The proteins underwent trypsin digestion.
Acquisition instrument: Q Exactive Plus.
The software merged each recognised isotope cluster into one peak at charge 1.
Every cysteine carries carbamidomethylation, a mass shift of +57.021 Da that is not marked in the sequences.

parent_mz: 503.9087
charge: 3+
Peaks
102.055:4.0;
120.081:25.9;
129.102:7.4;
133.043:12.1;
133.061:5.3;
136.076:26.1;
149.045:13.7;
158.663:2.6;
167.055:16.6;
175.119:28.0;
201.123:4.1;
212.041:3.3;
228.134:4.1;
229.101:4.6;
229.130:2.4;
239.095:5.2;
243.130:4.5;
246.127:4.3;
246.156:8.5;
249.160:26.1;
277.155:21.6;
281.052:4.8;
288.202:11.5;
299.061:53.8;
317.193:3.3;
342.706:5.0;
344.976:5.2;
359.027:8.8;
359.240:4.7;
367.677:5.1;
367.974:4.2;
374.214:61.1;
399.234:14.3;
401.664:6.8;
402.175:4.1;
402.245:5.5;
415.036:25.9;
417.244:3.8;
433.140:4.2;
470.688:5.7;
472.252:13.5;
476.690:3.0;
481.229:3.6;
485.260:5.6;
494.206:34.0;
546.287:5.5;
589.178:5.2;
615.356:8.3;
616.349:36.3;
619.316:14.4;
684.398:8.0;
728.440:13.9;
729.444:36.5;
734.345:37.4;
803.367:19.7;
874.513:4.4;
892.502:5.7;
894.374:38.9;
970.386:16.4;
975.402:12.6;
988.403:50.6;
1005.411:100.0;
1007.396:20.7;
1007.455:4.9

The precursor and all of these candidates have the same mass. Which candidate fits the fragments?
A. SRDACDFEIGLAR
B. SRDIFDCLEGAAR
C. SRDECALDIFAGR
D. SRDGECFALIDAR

B, which is SRDIFDCLEGAAR. How many b and y ions match? 3 for A, 11 for B, 1 for C and 2 for D.

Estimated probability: 0.99
What each peak is:
* 102.06 = immonium E
* 120.08 = immonium F
* 133.04 = immonium C(cam)
* 175.12 = y1
* 229.13 = y2-NH3
* 243.13 = y5-H2O^2
* 246.16 = y2
* 317.19 = y3
* 367.68 = b6^2
* 374.21 = y4
* 472.25 = b4
* 616.35 = y6
* 619.32 = b5
* 734.35 = b6
* 894.37 = b7
* 1007.46 = b8